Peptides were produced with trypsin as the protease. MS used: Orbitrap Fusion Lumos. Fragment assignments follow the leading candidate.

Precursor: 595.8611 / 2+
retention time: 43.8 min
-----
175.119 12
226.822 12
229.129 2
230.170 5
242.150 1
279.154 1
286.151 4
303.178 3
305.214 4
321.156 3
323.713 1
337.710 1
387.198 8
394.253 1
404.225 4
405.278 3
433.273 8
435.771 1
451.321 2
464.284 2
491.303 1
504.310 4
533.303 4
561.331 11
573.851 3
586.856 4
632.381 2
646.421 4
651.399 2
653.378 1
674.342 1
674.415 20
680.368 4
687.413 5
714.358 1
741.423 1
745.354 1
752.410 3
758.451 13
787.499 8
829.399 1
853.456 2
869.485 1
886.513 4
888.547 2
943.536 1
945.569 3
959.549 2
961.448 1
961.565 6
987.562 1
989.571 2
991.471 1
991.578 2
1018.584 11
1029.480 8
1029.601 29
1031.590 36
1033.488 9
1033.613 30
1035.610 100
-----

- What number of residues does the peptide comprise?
  9 residues in total.

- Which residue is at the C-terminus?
  Arginine (R)

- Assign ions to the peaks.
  {"175.119": "y1 +R", "303.178": "y3 +GA", "404.225": "y4 +T", "687.413": "y7 +GII", "758.451": "y8 +A", "433.273": "b1 +[TMTpro]-Q", "504.310": "b2 +A", "561.331": "b3 +G", "674.415": "b4 +I", "787.499": "b5 +I", "888.547": "b6 +T", "945.569": "b7 +G", "229.129": "y2-NH3", "286.151": "y3-NH3", "387.198": "y4-NH3", "741.423": "y8-NH3", "405.278": "a1", "646.421": "a4", "586.856": "precursor-H2O++", "242.150": "internal AGI", "305.214": "intact tag"}

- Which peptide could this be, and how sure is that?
  [TMTpro]-QAGIITGAR
Certainty: very strong, 99%

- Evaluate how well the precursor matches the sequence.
  The calculated m/z is 595.8625, so the error is -2.3 ppm.

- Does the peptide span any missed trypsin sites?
  None were missed.

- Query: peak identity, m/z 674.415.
  m/z 674.415 is assigned as b4, that is, the first 4 residues (QAGI), charge 1+.

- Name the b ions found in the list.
  b1, b2, b3, b4, b5, b6 and b7.